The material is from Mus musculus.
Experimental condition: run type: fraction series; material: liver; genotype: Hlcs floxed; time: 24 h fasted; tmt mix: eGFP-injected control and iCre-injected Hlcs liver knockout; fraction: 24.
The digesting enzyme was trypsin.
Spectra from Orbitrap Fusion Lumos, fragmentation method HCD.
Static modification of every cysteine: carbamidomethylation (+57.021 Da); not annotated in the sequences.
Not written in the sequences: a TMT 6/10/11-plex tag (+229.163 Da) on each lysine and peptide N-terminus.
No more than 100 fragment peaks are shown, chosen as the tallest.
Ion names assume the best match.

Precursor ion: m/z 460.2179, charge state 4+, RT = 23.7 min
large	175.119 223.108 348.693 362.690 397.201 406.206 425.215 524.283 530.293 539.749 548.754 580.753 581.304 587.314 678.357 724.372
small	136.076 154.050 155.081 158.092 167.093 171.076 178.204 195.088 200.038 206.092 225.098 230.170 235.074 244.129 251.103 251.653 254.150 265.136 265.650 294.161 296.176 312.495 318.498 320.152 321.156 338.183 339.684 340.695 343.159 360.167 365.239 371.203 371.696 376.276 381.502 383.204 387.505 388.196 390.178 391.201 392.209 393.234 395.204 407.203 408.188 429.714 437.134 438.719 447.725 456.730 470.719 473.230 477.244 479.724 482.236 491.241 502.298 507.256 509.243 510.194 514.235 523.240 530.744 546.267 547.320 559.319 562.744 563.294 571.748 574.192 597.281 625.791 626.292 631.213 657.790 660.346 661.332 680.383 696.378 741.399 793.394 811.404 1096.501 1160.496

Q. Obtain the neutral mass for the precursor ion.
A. 1836.842 Da, where the mass equals 4 times (m/z − 1.00728).

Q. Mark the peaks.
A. {"175.119": "y1 +R", "338.183": "y2 +Y", "425.215": "y3 +S", "524.283": "y4 +V", "581.304": "y5 +G", "678.357": "y6 +P", "339.684": "y6++", "514.235": "y9++ +M(ox)SD", "393.234": "b1 +Y", "530.293": "b2 +H", "265.650": "b2++", "587.314": "b3 +G", "294.161": "b3++", "724.372": "b4 +H", "362.690": "b4++", "811.404": "b5 +S", "406.206": "b5++", "479.724": "b6++ +M(ox)", "320.152": "b6+++", "523.240": "b7++ +S", "1160.496": "b8 +D", "580.753": "b8++", "387.505": "b8+++", "657.790": "b10++ +PG", "158.092": "y1-NH3", "321.156": "y2-NH3", "407.203": "y3-H2O", "408.188": "y3-NH3", "507.256": "y4-NH3", "563.294": "y5-H2O", "660.346": "y6-H2O", "661.332": "y6-NH3", "470.719": "b6-H2O++", "1096.501": "b8-CH4SO", "571.748": "b8-H2O++", "365.239": "a1", "502.298": "a2", "559.319": "a3", "696.378": "a4", "155.081": "internal PG", "167.093": "internal HG-CO", "195.088": "internal HG", "223.108": "internal SY-CO", "225.098": "internal HS", "235.074": "internal SM(ox)", "244.129": "internal GVS", "251.103": "internal SY", "254.150": "internal PGV", "437.134": "internal SM(ox)SD", "136.076": "immonium Y", "230.170": "tag ion"}

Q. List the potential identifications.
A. YHGHSM(ox)SDPGVSYR (confidence 99%)

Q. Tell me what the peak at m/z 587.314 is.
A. The peak at m/z 587.314 belongs to b3, i.e. the first 3 residues (YHG), charge 1+.

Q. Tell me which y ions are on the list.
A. y1, y2, y3, y4, y5, y6 and y9.

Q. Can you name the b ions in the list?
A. b1, b2, b3, b4, b5, b6, b7, b8 and b10.